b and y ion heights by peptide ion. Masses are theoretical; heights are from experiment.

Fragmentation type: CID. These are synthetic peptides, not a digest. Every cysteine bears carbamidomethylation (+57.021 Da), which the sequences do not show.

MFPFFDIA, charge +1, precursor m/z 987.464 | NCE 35
x 376.169 | i 10 | ion b(3),
x 465.234 | i 20 | ion y(4),
x 523.237 | i 50 | ion b(4),
x 670.306 | i 110 | ion b(5),
x 709.356 | i 789 | ion y(6),
x 785.333 | i 150 | ion b(6),
x 856.424 | i 10 | ion y(7),
x 898.417 | i 999 | ion b(7)

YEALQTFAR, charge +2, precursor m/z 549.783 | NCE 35
x 175.119 | i 30 | ion y(1),
x 246.156 | i 50 | ion y(2),
x 293.113 | i 519 | ion b(2),
x 364.150 | i 280 | ion b(3),
x 393.224 | i 110 | ion y(3),
x 403.730 | i 30 | ion y(7)++,
x 468.251 | i 20 | ion y(8)++,
x 477.234 | i 160 | ion b(4),
x 494.272 | i 320 | ion y(4),
x 605.293 | i 110 | ion b(5),
x 622.331 | i 460 | ion y(5),
x 706.341 | i 40 | ion b(6),
x 735.415 | i 250 | ion y(6),
x 806.452 | i 999 | ion y(7),
x 853.409 | i 20 | ion b(7),
x 924.446 | i 30 | ion b(8),
x 935.495 | i 30 | ion y(8)

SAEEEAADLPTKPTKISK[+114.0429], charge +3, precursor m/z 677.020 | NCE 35
x 261.156 | i 20 | ion y(1),
x 288.119 | i 90 | ion b(3),
x 295.187 | i 10 | ion y(4)++,
x 345.711 | i 20 | ion y(5)++,
x 348.188 | i 10 | ion y(2),
x 394.237 | i 30 | ion y(6)++,
x 417.162 | i 100 | ion b(4),
x 458.285 | i 60 | ion y(7)++,
x 461.272 | i 20 | ion y(3),
x 508.809 | i 30 | ion y(8)++,
x 546.204 | i 160 | ion b(5),
x 557.335 | i 649 | ion y(9)++,
x 589.367 | i 50 | ion y(4),
x 613.877 | i 579 | ion y(10)++,
x 617.241 | i 140 | ion b(6),
x 621.796 | i 30 | ion b(12)++,
x 670.322 | i 10 | ion b(13)++,
x 688.278 | i 50 | ion b(7),
x 690.414 | i 30 | ion y(5),
x 706.909 | i 999 | ion y(12)++,
x 720.846 | i 20 | ion b(14)++,
x 742.428 | i 899 | ion y(13)++,
x 784.894 | i 50 | ion b(15)++,
x 787.467 | i 190 | ion y(6),
x 803.305 | i 110 | ion b(8),
x 806.949 | i 859 | ion y(14)++,
x 841.436 | i 30 | ion b(16)++,
x 871.470 | i 799 | ion y(15)++,
x 915.562 | i 20 | ion y(7),
x 916.389 | i 110 | ion b(9),
x 935.991 | i 859 | ion y(16)++,
x 971.510 | i 30 | ion y(17)++,
x 1113.663 | i 30 | ion y(9),
x 1114.490 | i 20 | ion b(11),
x 1226.747 | i 10 | ion y(10)